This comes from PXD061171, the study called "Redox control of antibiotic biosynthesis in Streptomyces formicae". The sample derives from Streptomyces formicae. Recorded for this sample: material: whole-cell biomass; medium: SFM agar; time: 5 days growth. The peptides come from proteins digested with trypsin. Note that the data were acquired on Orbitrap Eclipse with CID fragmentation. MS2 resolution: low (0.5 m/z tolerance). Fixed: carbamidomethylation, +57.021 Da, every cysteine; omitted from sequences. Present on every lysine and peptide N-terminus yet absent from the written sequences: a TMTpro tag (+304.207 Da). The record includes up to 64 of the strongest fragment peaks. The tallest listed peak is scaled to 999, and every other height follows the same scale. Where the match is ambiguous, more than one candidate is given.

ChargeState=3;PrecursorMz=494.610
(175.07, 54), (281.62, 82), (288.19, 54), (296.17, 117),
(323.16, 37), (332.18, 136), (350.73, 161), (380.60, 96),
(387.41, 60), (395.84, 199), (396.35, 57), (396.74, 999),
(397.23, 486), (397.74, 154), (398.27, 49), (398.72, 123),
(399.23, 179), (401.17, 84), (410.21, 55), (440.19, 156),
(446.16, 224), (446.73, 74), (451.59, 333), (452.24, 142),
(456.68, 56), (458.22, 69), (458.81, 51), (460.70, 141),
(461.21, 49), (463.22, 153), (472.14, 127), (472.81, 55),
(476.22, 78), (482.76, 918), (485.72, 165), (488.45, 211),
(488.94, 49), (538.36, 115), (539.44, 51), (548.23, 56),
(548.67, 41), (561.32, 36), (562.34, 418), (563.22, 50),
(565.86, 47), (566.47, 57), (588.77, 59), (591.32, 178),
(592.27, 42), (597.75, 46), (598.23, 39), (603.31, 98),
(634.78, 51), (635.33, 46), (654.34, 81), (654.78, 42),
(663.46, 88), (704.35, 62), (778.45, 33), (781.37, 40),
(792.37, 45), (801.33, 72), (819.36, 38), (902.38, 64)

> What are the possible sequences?
SAVTDTDTVIR (confidence 0.99)

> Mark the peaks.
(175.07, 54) y1, (281.62, 82) unknown, (288.19, 54) y2, (296.17, 117) unknown,
(323.16, 37) unknown, (332.18, 136) unknown, (350.73, 161) unknown, (380.60, 96) unknown,
(387.41, 60) y3, (395.84, 199) unknown, (396.35, 57) unknown, (396.74, 999) unknown,
(397.23, 486) unknown, (397.74, 154) unknown, (398.27, 49) unknown, (398.72, 123) unknown,
(399.23, 179) unknown, (401.17, 84) y7-H2O 2+, (410.21, 55) y7 2+, (440.19, 156) b6 2+,
(446.16, 224) unknown, (446.73, 74) unknown, (451.59, 333) unknown, (452.24, 142) unknown,
(456.68, 56) unknown, (458.22, 69) unknown, (458.81, 51) unknown, (460.70, 141) y8 2+,
(461.21, 49) unknown, (463.22, 153) b2, (472.14, 127) unknown, (472.81, 55) unknown,
(476.22, 78) unknown, (482.76, 918) unknown, (485.72, 165) unknown, (488.45, 211) y4,
(488.94, 49) unknown, (538.36, 115) unknown, (539.44, 51) unknown, (548.23, 56) b8 2+,
(548.67, 41) unknown, (561.32, 36) unknown, (562.34, 418) b3, (563.22, 50) b3 iso1,
(565.86, 47) unknown, (566.47, 57) unknown, (588.77, 59) unknown, (591.32, 178) unknown,
(592.27, 42) unknown, (597.75, 46) unknown, (598.23, 39) unknown, (603.31, 98) y5,
(634.78, 51) unknown, (635.33, 46) unknown, (654.34, 81) b10 2+, (654.78, 42) unknown,
(663.46, 88) b4, (704.35, 62) y6, (778.45, 33) b5, (781.37, 40) unknown,
(792.37, 45) unknown, (801.33, 72) unknown, (819.36, 38) y7, (902.38, 64) unknown

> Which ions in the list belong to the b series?
b2, b3, b4, b5, b6, b8 and b10.

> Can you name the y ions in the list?
y1, y2, y3, y4, y5, y6, y7 and y8.

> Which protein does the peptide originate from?
Tryptophan--tRNA ligase (trpS, A0A291QEG7), residues 226 to 236.